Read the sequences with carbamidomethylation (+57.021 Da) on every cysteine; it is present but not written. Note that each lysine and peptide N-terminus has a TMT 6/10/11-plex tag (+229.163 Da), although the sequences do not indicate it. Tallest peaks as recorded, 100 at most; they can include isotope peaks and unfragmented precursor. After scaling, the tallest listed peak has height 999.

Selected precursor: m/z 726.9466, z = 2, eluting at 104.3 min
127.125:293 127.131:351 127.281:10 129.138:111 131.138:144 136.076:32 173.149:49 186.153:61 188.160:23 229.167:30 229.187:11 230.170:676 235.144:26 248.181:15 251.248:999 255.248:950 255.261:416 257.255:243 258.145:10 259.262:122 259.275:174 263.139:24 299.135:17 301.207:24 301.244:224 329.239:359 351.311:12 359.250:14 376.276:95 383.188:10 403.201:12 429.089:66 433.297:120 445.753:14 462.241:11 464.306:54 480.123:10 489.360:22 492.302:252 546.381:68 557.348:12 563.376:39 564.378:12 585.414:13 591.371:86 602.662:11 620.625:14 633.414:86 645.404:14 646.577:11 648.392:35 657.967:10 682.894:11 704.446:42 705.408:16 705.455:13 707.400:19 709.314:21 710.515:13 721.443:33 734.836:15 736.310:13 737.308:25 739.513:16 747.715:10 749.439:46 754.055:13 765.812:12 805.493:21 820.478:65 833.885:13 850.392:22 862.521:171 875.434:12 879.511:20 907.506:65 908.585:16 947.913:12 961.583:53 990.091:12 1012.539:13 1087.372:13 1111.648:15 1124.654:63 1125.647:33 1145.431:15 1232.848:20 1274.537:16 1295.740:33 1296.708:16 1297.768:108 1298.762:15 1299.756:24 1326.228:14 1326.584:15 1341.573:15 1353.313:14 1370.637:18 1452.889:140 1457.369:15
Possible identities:
  VYVGTASLGK (confidence 0.99)
PTMs: only the fixed ones
Molecular formula: C61[13C]8H115N13[15N]2O18
Calculated mass: 1451.8754 Da
Error: +2.3 ppm
Explained intensity: 48%
Bond coverage: 9 of 9
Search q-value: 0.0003
From protein: Cytosolic phospholipase A2 delta-like (A0A3Q2EBI0)
Location: 46-55
Taxon: Cyprinodon variegatus
Peaks accounted for: reporter ion = 127.125; reporter ion = 127.131; reporter ion = 129.138; reporter ion = 131.138; Imm-Y = 136.076; tag ion = 230.170; int. VGT = 258.145; a1 = 301.244; b1 = 329.239; y1-NH3 = 359.250; y1 = 376.276; y2 = 433.297; a2 = 464.306; b2 = 492.302; y3 = 546.381; a3 = 563.376; a3 isotope = 564.378; b3 = 591.371; y4 = 633.414; b4 = 648.392; y5 = 704.446; y5 isotope = 705.455; a5 = 721.443; b5 = 749.439; y6 = 805.493; b6 = 820.478; y7 = 862.521; a7 = 879.511; b7 = 907.506; y8 = 961.583; y9 = 1124.654; y9 isotope = 1125.647; p = 1452.889

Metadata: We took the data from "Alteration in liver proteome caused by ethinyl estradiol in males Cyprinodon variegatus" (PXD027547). Biological source: Cyprinodon variegatus. Sample conditions: run type: fraction series; material: liver; sex: male; TMT mix: 5 ethinyl estradiol 100 ng/L pools and 5 solvent control (DMSO) pools; time: 7 days exposure. enzyme=trypsin. Data acquired on LTQ Orbitrap Elite.